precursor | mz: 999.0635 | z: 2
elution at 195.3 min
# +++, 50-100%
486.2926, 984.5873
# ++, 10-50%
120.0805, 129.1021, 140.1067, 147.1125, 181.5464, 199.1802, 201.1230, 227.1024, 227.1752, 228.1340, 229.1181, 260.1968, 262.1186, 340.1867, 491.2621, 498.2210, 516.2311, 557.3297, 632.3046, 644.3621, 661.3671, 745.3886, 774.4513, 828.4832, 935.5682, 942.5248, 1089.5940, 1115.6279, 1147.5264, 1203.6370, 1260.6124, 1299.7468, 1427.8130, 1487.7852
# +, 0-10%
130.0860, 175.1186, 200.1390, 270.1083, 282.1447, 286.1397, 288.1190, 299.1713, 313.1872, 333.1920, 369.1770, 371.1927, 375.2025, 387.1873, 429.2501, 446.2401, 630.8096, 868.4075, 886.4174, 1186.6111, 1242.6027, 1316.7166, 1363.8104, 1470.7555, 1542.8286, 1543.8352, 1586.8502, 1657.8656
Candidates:
1) LLLNNGAK(cm)MPILGLGTWK (prob. 70%)
Explained peaks: 129.10 -> y1-H2O; 130.09 -> y1-NH3; 147.11 -> y1; 199.18 -> a2; 227.18 -> b2; 228.13 -> internal-GLG; 333.19 -> y2; 491.26 -> y4; 661.37 -> y6; 774.45 -> y7; 942.52 -> y17 2+; 984.59 -> y9; 1115.63 -> y10; 1543.84 -> y14; 1657.87 -> y15

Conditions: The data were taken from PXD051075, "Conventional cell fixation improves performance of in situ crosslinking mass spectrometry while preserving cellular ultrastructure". Organisms in this study: Escherichia coli and Homo sapiens. Conditions of this sample: strain: A549; material: cells; treatment: no fixation; dose: 1 mM labeling reagent; time: 30 min labeling; medium: Ham's F-12K with 10% FBS. The protease here was trypsin. Instrument and fragmentation method: Orbitrap Eclipse, HCD.